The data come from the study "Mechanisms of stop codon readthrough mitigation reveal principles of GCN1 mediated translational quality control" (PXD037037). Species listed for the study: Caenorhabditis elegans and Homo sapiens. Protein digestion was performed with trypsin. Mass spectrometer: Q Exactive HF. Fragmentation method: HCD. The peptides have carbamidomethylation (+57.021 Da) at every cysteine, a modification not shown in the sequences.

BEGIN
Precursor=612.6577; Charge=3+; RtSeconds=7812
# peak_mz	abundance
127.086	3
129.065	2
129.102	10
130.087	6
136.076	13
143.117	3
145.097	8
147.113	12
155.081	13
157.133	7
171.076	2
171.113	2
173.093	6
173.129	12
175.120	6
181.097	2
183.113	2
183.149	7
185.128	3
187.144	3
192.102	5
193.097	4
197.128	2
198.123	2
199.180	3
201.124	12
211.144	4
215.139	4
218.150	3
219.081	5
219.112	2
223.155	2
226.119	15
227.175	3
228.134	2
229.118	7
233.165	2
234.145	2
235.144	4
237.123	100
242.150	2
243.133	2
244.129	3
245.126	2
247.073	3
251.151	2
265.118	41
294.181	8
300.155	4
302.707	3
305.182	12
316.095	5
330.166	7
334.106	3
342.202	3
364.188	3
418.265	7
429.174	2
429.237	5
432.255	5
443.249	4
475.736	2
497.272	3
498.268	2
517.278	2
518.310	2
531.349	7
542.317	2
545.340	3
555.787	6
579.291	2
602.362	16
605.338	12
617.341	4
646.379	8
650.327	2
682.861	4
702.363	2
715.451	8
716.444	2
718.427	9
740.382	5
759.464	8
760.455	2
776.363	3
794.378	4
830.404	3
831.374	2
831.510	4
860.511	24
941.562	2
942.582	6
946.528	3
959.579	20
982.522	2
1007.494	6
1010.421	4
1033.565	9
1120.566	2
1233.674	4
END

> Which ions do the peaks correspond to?
y1 (147.113), y4 (518.310), y5 (605.338), y6 (718.427), y7 (831.510), y8 (946.528), y9 (1033.565), y9²⁺ (517.278), y11 (1233.674), y11²⁺ (617.341), y12²⁺ (682.861), y13²⁺ (740.382), b2 (173.093), b3 (244.129), y1-H2O (129.102), y1-NH3 (130.087), b2-H2O (155.081), b3-H2O (226.119), a2 (145.097)

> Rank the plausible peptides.
ATAIDMSLSDIISTNRK (99%)

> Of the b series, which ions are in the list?
b2 and b3.